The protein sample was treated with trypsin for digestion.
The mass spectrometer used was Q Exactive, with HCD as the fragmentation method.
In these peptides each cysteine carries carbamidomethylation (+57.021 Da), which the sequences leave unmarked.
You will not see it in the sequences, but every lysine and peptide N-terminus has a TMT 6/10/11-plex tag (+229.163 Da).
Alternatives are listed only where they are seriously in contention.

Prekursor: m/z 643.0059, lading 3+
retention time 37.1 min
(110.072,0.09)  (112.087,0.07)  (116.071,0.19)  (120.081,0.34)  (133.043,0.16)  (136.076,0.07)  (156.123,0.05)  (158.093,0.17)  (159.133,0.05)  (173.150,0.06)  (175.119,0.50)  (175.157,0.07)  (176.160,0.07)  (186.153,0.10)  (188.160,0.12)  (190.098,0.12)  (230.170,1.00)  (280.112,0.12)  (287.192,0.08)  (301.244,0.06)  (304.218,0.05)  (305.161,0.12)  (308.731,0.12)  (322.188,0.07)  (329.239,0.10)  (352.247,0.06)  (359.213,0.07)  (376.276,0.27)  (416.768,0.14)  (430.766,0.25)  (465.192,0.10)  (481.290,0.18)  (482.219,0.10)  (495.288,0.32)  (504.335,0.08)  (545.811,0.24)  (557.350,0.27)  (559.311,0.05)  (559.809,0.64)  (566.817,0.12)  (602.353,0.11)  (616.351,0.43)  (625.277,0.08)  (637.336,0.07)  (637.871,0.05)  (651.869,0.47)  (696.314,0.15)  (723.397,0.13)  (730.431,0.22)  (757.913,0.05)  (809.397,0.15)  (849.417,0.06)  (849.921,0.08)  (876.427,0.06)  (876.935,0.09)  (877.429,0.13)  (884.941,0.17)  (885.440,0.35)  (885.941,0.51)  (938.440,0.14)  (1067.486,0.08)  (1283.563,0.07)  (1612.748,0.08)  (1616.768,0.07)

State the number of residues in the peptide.
12 residues long.

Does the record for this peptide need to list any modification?
Yes, it has methylation on E9.

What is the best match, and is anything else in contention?
* GKSEEELAE(+14.02)CFR - 0.90

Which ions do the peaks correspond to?
intact tag 230.170; b6^2+ 559.809; y1 175.119; b8^2+ 651.869; b7^2+ 616.351; imm. F 120.081; b5^2+ 495.288; b4^2+ 430.766; y1-NH3 158.093; imm. C(cam) 133.043; y5 696.314; y6 809.397; y7 938.440; b9^2+ 723.397; y2-NH3 305.161; y3-NH3 465.192; y3 482.219; y8 1067.486; b1 287.192; y4 625.277; y10 1283.563; imm. R-NH3 112.087; y2 322.188

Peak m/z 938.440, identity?
m/z 938.440 is identified as y7, representing the last 7 residues (ELAECFR), charge 1+.